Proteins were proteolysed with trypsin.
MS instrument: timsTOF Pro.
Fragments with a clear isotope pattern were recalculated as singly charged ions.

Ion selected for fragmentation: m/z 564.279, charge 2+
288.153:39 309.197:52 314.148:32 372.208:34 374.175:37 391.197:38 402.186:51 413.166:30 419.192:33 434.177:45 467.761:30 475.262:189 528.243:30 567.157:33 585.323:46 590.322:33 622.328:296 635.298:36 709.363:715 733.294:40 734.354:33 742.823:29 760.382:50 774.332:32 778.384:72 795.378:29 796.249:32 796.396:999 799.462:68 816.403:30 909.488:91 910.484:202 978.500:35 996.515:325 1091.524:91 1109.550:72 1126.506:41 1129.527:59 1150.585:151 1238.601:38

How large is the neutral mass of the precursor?
1126.543 Da = 2 × (m/z − 1.00728).

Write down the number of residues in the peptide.
The peptide has 10 residues.

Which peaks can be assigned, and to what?
mz,ion
475.262,y4
622.328,y5 +F
709.363,y6 +S
796.396,y7 +S
909.488,y8 +L
996.515,y9 +S
419.192,b4
778.384,y7-H2O
978.500,y9-H2O
314.148,b3-H2O
635.298,b6-H2O
288.153,int SLS

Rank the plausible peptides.
MSLSSFSVNR (99%)

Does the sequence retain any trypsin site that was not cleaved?
No site was missed.

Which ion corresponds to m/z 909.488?
m/z 909.488 is due to y8, that is, the last 8 residues (LSSFSVNR), charge 1+.

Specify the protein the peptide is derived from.
Alpha-2-antiplasmin (SERPINF2, P08697), residues 404 to 413.